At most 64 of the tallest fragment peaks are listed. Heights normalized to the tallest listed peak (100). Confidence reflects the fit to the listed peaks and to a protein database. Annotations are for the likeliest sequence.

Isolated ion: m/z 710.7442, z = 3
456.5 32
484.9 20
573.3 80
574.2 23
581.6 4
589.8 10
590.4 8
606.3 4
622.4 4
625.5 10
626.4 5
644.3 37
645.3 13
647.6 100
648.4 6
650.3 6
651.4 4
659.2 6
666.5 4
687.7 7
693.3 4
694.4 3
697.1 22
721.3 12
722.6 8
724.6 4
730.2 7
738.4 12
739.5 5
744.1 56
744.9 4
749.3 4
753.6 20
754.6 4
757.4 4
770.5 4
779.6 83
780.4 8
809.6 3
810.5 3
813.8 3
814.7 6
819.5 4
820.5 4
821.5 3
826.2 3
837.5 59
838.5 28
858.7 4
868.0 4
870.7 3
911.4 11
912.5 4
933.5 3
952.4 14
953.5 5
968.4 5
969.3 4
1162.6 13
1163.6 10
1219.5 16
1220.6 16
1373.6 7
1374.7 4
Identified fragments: 456.5 y9++; 484.9 y10++; 573.3 y5; 574.2 y5 isotope; 589.8 y12++; 625.5 b6; 626.4 b6 isotope; 644.3 y6; 645.3 y6 isotope; 647.6 y13++; 697.1 y14++; 738.4 b7; 739.5 b7 isotope; 744.1 b15++; 753.6 y15++; 757.4 y7; 779.6 b16++; 837.5 b8; 838.5 b8 isotope; 911.4 y9; 912.5 y9 isotope; 952.4 b9; 953.5 b9 isotope; 968.4 y10; 969.3 y10 isotope; 1162.6 b11; 1163.6 b11 isotope; 1219.5 b12; 1373.6 b14
Proposed sequence: LGIIDLLVDPLGPGLAPAETR (99%)
Modifications: none | Chemical formula: C97H164N24O29 | Monoisotopic mass: 2129.2096 Da | Source protein: Trifunctional enzyme subunit alpha, mitochondrial (BEMITA_LOCUS118, A0AAI8Y632) | Neutral mass: 2129.211 Da | Order not fixed by the main ion series: L1-L6, P10-L11, P13-G14, P17-R21

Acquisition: This one is from Bemisia tabaci. Adults ground in liquid nitrogen, TCA-acetone precipitation, urea solubilisation, DTT reduction, MMTS blocking, trypsin digestion, SPE desalting; nanoLC C18 on LTQ Orbitrap Velos, top-10 DDA, triplicate injections with blanks. Sample conditions: material: whole adult insects; medium: cotton seedlings. Protein digestion was performed with trypsin. The instrument was LTQ Orbitrap Velos. Fragment m/z values are accurate only to about 0.5.